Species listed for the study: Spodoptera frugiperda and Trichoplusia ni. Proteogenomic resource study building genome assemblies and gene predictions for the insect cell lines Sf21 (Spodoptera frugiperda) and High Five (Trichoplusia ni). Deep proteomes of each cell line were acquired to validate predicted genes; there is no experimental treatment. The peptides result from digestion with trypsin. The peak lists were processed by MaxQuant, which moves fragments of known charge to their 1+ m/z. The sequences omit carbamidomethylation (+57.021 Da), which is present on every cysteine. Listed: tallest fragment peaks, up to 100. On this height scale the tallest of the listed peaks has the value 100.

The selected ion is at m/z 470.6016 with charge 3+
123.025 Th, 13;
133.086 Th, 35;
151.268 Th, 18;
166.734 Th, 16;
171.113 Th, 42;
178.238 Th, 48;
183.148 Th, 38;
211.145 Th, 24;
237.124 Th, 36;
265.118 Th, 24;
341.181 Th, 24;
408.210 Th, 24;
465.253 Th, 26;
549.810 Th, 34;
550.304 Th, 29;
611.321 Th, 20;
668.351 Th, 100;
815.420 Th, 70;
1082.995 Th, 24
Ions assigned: y6 = 668.351; y7 +F = 815.420; y7++ = 408.210; y10++ +GIL = 549.810; a2 = 171.113; int(PL-CO) = 183.148; int(PL) = 211.145
Proposed peptide: TPLGILFGHEIGR
Probability correct: 0.90
Modified residues: none | Mass error: +0.2 ppm | Intensity explained: 52% | Bonds covered: 3 of 12 | Taxon: Trichoplusia ni | Precursor neutral mass: 1408.783 Da